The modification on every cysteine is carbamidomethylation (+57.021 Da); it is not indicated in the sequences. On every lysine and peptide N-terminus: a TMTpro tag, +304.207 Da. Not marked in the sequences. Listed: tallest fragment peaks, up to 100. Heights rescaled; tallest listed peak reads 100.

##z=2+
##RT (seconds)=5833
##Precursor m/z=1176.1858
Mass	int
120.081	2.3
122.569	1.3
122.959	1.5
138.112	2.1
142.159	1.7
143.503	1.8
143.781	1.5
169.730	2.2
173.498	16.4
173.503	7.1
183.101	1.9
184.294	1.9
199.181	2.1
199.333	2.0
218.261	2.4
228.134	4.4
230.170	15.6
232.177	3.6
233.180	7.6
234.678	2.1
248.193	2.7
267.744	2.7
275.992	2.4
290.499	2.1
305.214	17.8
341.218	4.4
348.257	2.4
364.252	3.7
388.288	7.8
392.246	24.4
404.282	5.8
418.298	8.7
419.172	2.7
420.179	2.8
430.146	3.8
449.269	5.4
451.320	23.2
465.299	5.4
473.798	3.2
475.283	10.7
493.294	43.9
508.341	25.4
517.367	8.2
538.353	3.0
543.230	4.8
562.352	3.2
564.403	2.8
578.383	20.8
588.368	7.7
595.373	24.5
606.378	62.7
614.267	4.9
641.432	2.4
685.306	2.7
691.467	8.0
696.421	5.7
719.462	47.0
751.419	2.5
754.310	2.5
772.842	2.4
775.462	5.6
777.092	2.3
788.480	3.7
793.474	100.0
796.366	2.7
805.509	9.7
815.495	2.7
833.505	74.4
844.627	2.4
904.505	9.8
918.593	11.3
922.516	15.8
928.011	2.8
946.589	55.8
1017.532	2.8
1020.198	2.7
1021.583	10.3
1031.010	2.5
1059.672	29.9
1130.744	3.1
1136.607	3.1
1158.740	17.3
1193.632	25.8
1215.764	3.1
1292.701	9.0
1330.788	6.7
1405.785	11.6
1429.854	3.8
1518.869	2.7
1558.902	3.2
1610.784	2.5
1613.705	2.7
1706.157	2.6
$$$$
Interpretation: STIINILVGDVEPTSGK, very high, 99%
Mods: only the fixed ones
Calculated mass: 2350.3605 Da
Precursor mass error: -1.5 ppm
Bond coverage: 16 of 16
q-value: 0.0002
Source protein: Cholesterol transporter ABCA5 (Abca5, Q8CF82)
Neutral mass: 2350.357 Da
Order taken from the database: none
Ions assigned:
451.320 → y1+
508.341 → y2+
595.373 → y3+
696.421 → y4+
793.474 → y5+
922.516 → y6+
1021.583 → y7+
1136.607 → y8+
1193.632 → y9+
1292.701 → y10+
1405.785 → y11+
1518.869 → y12+
392.246 → b1+
493.294 → b2+
606.378 → b3+
719.462 → b4+
833.505 → b5+
946.589 → b6+
1059.672 → b7+
1158.740 → b8+
1215.764 → b9+
1330.788 → b10+
1429.854 → b11+
1558.902 → b12+
775.462 → y5-H2O+
904.505 → y6-H2O+
751.419 → y12-NH3++
475.283 → b2-H2O+
588.368 → b3-H2O+
815.495 → b5-H2O+
364.252 → a1+
465.299 → a2+
578.383 → a3+
691.467 → a4+
805.509 → a5+
918.593 → a6+
1130.744 → a8+
228.134 → int. IN
341.218 → int. IIN
305.214 → intact tag

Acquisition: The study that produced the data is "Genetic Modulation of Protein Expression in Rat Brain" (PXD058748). Source species: Rattus norvegicus. Experimental condition: material: whole brain. The protease here was trypsin. The fragmentation method was HCD, and the measurements were made on Orbitrap Fusion.